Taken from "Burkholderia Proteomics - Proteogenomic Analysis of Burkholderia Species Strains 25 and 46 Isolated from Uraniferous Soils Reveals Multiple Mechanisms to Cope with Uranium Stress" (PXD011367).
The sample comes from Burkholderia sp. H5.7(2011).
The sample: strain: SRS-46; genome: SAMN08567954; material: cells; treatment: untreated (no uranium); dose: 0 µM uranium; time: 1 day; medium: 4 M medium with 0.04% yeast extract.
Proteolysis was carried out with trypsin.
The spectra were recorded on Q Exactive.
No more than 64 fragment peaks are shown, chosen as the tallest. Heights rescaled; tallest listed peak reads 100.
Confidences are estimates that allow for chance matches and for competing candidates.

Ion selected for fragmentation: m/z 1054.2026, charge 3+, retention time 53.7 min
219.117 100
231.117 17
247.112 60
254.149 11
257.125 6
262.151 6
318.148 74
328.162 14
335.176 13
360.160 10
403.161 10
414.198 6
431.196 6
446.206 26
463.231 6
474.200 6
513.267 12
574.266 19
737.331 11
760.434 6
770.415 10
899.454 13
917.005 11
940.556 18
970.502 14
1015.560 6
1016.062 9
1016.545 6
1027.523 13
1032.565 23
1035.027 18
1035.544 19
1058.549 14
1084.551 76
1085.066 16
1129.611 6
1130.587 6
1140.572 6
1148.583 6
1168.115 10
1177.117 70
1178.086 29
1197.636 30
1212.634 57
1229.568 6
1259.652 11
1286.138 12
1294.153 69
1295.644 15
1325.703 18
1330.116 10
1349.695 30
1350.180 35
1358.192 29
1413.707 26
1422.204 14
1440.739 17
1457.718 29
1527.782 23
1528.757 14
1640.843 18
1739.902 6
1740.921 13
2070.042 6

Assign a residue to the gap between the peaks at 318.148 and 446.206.
The residue matching the gap of 128.058 is glutamine (Q), residue mass 128.059.

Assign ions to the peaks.
y2 +SR: 262.15
y6: 770.42
y7 +E: 899.45
y8 +Q: 1027.52
y9 +G: 1084.55
y10 +I: 1197.64
y11 +K: 1325.70
y12 +D: 1440.74
y13 +S: 1527.78
y14 +L: 1640.84
y15 +V: 1739.90
y17++ +AE: 970.50
y18++ +E: 1035.03
y20++ +QV: 1148.58
y21++ +G: 1177.12
y22++ +A: 1212.63
y23++ +Y: 1294.15
y24++ +Q: 1358.19
y25++ +Q: 1422.20
y26++ +A: 1457.72
b2 +M(ox)V: 247.11
b3 +A: 318.15
b4 +Q: 446.21
b5 +Q: 574.27
b6 +Y: 737.33
y21-H2O++: 1168.12
y24-NH3++: 1349.70
y25-NH3++: 1413.71
b3-CH4SO: 254.15
b20-CH4SO: 2070.04
a2: 219.12
int QQ: 257.13
int AQQ: 328.16
int GQVE: 414.20

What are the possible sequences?
1. M(ox)VAQQYAGQVEAEVLSDKIGQEFFTISR [0.99]